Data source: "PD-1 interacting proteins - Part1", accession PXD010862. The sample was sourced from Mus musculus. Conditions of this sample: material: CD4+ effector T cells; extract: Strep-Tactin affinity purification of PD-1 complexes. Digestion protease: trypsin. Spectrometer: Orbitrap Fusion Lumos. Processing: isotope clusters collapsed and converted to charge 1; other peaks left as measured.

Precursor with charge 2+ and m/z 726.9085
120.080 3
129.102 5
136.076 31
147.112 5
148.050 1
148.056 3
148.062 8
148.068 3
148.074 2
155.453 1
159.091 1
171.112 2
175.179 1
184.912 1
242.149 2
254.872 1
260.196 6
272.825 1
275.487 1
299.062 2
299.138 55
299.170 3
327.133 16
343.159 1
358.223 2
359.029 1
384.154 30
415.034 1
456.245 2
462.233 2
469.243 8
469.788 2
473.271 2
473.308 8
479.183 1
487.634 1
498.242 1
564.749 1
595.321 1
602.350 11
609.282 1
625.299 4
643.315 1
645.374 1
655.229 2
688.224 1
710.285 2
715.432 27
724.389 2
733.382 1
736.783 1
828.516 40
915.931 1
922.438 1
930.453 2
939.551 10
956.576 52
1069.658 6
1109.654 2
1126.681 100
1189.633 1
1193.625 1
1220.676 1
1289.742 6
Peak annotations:
  147.112 y1
  260.196 y2
  473.308 y4
  602.350 y5
  715.432 y6
  358.223 y6 2+
  828.516 y7
  956.576 y8
  1069.658 y9
  1126.681 y10
  1289.742 y11
  645.374 y11 2+
  327.133 b2
  384.154 b3
  625.299 b5
  1193.625 b10
  129.102 y1-H2O
  939.551 y8-NH3
  469.788 y8-H2O 2+
  1109.654 y10-NH3
  299.138 a2
  171.112 internal GL
  242.149 internal LQ
  299.170 internal GLQ
  343.159 internal ENV
  456.245 internal LENV
  462.233 internal YGLQ
  136.076 immonium Y
Candidate peptides:
1. YYGLQILENVIK | confident, 99%
Formula: C69H109N15O19
Error: +0.0 ppm
Intensity explained: 86%
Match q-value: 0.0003
Source protein: Exportin-1 (Xpo1, Q6P5F9)
Protein's organism: Mus musculus